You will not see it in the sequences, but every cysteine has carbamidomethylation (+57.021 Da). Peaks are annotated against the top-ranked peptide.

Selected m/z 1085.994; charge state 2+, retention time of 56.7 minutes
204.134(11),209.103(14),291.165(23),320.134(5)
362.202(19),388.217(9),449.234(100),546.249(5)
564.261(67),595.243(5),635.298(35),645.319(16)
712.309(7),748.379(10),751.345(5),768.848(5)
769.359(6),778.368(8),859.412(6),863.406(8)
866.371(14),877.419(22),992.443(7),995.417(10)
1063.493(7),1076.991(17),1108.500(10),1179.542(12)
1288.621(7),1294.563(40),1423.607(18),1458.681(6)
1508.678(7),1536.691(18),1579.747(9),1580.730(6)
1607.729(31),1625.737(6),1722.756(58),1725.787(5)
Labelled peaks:
  449.234 y5
  564.261 y6
  1722.756 b15
  1294.563 b11
  635.298 y7
  1607.729 b14
  291.165 y3
  877.419 y9
  362.202 y4
  1423.607 b12
  1536.691 b13
  1076.991 p-H2O 2+
  866.371 b7
  209.103 b2
  1179.542 b10
  204.134 y2
  748.379 y8
  995.417 b8
  1108.500 b9
  992.443 y10
  712.309 b12 2+
  1063.493 y11
  859.412 y9-H2O
  768.848 b13 2+
  751.345 b6
  595.243 b5
  546.249 y6-H2O
  320.134 b3-H2O
Proposed peptide: HAEQERDELADEIAN(+0.98)SASGK (confidence 99%)
Monoisotopic mass: 2169.9774 Da
Share of listed intensity explained: 86%
Bond coverage: 15 of 19
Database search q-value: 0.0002
Taxon: Mus musculus
Measured neutral mass: 2169.973 Da
Order not shown by the fragments: H1-A2, E3-E5, G19-K20

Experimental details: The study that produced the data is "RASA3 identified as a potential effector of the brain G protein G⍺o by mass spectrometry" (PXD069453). Sample from Mus musculus. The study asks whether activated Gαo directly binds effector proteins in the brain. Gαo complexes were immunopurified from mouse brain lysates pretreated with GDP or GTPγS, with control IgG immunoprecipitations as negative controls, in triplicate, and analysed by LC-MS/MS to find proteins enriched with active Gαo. Recorded for this sample: material: whole brain lysate immunoprecipitate; treatment: anti-Gαo IP, GDP; dose: 100 µM nucleotide; extract: gel plug in-gel tryptic digest. Digestion of the proteins employed trypsin. Instrument for these spectra: Q Exactive Plus.